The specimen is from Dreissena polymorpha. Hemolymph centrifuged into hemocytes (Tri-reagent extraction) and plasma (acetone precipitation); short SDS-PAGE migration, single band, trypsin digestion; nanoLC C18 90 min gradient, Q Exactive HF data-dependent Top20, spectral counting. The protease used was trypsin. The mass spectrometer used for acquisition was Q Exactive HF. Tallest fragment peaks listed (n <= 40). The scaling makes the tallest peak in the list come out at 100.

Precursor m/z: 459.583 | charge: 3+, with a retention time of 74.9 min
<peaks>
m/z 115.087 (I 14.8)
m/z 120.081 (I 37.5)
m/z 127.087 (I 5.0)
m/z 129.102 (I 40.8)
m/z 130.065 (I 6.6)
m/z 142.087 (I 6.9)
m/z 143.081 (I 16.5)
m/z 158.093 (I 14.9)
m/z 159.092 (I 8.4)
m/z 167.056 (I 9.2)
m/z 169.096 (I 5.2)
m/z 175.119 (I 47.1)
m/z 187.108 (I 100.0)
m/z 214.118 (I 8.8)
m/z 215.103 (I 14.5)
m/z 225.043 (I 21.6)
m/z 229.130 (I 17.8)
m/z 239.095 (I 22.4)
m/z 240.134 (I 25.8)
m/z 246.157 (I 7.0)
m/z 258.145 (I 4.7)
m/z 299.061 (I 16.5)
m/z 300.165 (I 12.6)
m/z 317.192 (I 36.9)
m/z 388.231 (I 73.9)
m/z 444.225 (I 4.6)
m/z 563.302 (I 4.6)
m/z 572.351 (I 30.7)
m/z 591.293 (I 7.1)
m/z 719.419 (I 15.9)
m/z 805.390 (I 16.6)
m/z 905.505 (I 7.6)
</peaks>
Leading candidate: DVEKWFLAAAAR
Match probability: 0.99
Alternatives: none
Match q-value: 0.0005; Protein match: VWFD domain-containing protein (DPMN_105036, A0A9D4H8U5); Protein positions: 1029-1040; Neutral mass: 1375.727 Da; Order not shown by the fragments: D1-V2, E3-K4, L7-A8
Peak identities: AA-CO internal at 115.09, imm(F) at 120.08, AA internal at 143.08, y1-NH3 at 158.09, imm(W) at 159.09, y1 at 175.12, a2 at 187.11, AAA internal at 214.12, b2 at 215.10, y2-NH3 at 229.13, EK-H2O internal at 240.13, y2 at 246.16, EK internal at 258.15, y3-NH3 at 300.17, y3 at 317.19, y4 at 388.23, EKW internal at 444.23, y6 at 572.35, EKWF internal at 591.29, y7 at 719.42, b6 at 805.39, y8 at 905.51